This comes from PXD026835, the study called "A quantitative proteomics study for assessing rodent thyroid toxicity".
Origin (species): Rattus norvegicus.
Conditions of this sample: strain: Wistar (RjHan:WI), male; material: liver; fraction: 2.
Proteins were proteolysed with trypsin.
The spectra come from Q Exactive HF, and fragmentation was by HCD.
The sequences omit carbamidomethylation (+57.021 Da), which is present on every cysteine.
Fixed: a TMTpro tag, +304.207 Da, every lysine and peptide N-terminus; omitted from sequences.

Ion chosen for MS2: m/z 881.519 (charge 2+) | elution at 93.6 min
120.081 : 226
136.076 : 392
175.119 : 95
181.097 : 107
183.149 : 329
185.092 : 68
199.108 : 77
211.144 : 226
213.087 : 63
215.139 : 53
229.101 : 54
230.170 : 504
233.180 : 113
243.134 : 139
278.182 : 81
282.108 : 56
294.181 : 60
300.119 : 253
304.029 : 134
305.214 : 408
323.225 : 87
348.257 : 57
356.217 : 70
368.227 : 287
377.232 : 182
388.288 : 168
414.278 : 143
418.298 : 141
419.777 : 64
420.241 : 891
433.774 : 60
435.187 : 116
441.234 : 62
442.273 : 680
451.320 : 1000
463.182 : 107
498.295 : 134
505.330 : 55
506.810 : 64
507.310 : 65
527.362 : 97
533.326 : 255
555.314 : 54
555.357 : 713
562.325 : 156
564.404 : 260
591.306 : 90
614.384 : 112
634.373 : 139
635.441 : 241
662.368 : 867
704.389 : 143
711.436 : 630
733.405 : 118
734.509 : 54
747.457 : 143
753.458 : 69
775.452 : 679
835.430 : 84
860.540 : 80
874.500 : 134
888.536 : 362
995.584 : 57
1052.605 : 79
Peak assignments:
mz,ion
136.08,imm. Y
215.14,internal-IE-CO
243.13,internal-IE
305.21,tag ion
356.22,internal-IEL
420.24,b1
451.32,y1
505.33,a2
533.33,b2
614.38,y2
634.37,a3
662.37,b3
711.44,y3
747.46,a4
775.45,b4
860.54,a5
874.50,y4
888.54,b5
Best candidate: DIELLYPYK (prob. 99%)
Mods: only the fixed ones; Elemental formula: C72[13C]14H134N12[15N]4O22; Monoisotopic mass: 1761.0210 Da; Share of listed intensity explained: 47%; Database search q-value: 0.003; From protein: Epoxide hydrolase 1 (Ephx1, P07687); Organism: Rattus norvegicus